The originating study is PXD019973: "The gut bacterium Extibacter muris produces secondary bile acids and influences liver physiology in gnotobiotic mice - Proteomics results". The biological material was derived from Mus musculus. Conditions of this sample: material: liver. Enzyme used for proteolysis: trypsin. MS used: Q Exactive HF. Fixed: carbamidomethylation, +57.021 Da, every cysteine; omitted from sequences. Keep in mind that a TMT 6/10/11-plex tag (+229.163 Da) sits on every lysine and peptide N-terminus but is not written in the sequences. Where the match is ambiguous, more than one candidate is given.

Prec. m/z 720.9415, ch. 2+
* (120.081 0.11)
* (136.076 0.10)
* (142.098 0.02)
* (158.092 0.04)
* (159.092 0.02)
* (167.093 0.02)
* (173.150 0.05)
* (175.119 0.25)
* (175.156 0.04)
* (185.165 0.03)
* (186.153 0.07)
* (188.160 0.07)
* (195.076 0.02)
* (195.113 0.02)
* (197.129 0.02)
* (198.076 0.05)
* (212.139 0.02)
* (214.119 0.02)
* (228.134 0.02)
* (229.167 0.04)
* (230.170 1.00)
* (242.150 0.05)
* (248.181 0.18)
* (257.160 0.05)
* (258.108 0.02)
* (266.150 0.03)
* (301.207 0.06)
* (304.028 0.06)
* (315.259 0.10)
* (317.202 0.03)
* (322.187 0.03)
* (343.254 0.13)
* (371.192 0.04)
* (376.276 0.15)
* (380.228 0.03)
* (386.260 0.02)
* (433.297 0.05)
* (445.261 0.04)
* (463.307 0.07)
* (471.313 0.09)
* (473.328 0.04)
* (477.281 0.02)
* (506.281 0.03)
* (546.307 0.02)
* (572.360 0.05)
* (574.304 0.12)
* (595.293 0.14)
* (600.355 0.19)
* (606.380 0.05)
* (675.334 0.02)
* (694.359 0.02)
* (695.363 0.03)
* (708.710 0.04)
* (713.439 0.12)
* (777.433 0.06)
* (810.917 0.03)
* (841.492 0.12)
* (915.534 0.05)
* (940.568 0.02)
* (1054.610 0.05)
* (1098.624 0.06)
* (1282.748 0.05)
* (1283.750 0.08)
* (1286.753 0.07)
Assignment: LQELQVNLVR - 99%
Molecular formula: C61[13C]4H114N17[15N]O18; Precursor mass error: +1.5 ppm; Backbone bonds with an ion: 8 of 9; Taxon: Mus musculus; Order not shown by the fragments: L8-V9
Peak annotations: 158.09 (y1-NH3), 175.12 (y1), 230.17 (cleaved tag), 257.16 (y2-NH3), 315.26 (a1), 343.25 (b1), 371.19 (int(QEL)), 471.31 (b2), 572.36 (a3), 600.36 (b3), 713.44 (b4), 841.49 (b5), 940.57 (b6), 1054.61 (b7), 1098.62 (y9)